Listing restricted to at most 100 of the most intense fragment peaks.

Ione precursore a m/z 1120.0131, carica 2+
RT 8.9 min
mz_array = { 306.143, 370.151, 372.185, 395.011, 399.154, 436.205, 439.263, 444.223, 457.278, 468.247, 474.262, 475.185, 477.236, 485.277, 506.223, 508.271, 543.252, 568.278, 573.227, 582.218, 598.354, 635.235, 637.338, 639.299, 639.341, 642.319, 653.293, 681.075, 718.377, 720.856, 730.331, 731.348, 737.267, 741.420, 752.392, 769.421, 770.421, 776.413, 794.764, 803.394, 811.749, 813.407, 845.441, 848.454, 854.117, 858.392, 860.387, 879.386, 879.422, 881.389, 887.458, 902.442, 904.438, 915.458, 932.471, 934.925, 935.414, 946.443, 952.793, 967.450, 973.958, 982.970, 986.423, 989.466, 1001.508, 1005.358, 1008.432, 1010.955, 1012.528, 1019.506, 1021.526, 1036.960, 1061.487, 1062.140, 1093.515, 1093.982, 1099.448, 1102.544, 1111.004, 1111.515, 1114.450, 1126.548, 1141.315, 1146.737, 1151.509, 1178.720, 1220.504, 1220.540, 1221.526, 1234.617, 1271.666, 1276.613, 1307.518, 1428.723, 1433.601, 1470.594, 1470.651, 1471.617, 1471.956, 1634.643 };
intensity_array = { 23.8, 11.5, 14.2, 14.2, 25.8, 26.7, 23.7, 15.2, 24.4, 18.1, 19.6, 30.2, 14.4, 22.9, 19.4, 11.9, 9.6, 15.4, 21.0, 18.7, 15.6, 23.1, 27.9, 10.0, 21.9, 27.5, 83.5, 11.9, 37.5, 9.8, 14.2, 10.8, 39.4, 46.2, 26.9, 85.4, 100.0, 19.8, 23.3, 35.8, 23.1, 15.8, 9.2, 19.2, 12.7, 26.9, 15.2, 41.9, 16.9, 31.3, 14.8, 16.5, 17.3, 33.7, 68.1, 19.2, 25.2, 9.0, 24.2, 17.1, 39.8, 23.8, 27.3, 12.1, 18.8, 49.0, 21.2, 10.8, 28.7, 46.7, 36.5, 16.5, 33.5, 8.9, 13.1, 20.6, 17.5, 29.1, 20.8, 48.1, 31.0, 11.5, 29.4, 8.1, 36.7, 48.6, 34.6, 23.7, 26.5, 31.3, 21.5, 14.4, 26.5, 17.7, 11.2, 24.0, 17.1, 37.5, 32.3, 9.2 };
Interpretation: NSGLLGNIYSPDEPEFSDER
P(correct): 90%
Elemental formula: C96H143N25O37 | Precursor mass error: +1.8 ppm | Share of listed intensity explained: 30% | Bond coverage: 9 of 19 | Protein's organism: Chaetomium globosum | Precursor neutral mass: 2238.012 Da | Residues whose order the peaks leave open: N1-L4, G6-I8, P11-D12, P14-E15, S17-R20
Matched peaks: b4 = 372.185, a5 = 457.278, b5-NH3 = 468.247, b5 = 485.277, y4 = 506.223, b7-NH3 = 639.299, y5 = 653.293, a8 = 741.420, b8-NH3 = 752.392, b8 = 769.421, y7 = 879.386, b9-NH3 = 915.458, b9 = 932.471, b10-H2O = 1001.508, y8 = 1008.432, y18-NH3^2+ = 1010.955, b10 = 1019.506, precursor-H2O^2+ = 1111.004, precursor-NH3^2+ = 1111.515, y10 = 1220.504, y11 = 1307.518, y12 = 1470.594

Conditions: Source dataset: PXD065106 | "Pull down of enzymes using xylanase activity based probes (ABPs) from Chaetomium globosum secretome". Species of origin: Chaetomium globosum. Sample conditions: material: secretome; medium: Mandels medium with 10 g/L arabinoxylan; extract: streptavidin bead pull-down, tryptic digest. Enzyme used for proteolysis: trypsin. MS/MS acquired on timsTOF HT.